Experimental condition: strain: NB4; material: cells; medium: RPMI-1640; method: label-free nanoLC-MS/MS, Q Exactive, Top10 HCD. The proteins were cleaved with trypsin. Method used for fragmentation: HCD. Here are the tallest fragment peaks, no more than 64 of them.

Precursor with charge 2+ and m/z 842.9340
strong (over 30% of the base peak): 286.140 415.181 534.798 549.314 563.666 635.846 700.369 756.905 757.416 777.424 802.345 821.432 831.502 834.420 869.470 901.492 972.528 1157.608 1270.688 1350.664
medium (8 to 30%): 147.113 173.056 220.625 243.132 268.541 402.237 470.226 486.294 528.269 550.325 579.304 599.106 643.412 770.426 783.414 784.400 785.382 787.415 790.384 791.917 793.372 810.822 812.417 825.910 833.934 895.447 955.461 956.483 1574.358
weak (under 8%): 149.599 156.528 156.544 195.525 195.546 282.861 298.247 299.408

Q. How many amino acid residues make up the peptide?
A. 16 residues in total.

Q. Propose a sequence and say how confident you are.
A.
#1 (+43.01)-ELEIGQAGSQRAPSAK, 99%

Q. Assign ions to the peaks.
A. 147.113: y1, 402.237: y4, 757.416: y7, 901.492: y9, 972.528: y10, 1157.608: y12, 579.304: y12^2, 1270.688: y13, 635.846: y13^2, 700.369: y14^2, 756.905: y15^2, 173.056: b1, 286.140: b2, 415.181: b3, 528.269: b4, 833.934: prec-18^2, 834.420: prec-17^2, 243.132: int. LE

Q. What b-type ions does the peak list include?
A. b1, b2, b3 and b4.